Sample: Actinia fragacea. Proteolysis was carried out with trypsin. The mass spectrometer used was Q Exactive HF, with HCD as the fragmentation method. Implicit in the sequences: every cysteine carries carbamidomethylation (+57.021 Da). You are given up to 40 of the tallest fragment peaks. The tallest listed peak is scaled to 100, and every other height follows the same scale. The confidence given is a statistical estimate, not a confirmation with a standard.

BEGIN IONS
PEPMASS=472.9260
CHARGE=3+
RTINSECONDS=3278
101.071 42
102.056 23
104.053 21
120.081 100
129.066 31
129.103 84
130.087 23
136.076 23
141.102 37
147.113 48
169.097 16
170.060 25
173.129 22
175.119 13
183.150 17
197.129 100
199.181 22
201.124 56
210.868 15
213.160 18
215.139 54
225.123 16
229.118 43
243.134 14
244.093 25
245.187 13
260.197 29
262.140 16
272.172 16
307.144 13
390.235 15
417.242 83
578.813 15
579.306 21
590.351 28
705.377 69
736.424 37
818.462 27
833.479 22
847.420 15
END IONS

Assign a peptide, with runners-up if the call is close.
#1 EIQDLIDSLKDK (0.99)

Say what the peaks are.
immonium Q = 101.07; a_1 = 102.06; y_1-H2O = 129.10; y_1-NH3 = 130.09; y_1 = 147.11; a_2 = 215.14; b_2-H2O = 225.12; b_2 = 243.13; y_2 = 262.14; y_3 = 390.24; y_10-H2O²⁺ = 578.81; y_10-NH3²⁺ = 579.31; y_5 = 590.35; y_6 = 705.38; y_7 = 818.46

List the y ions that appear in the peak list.
y1, y2, y3, y5, y6 and y7.

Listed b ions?
b2.

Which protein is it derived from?
Microtubule-actin cross-linking factor 1-like (LOC116304392, A0A6P8IUX8, Actinia tenebrosa), residues 2901 to 2912.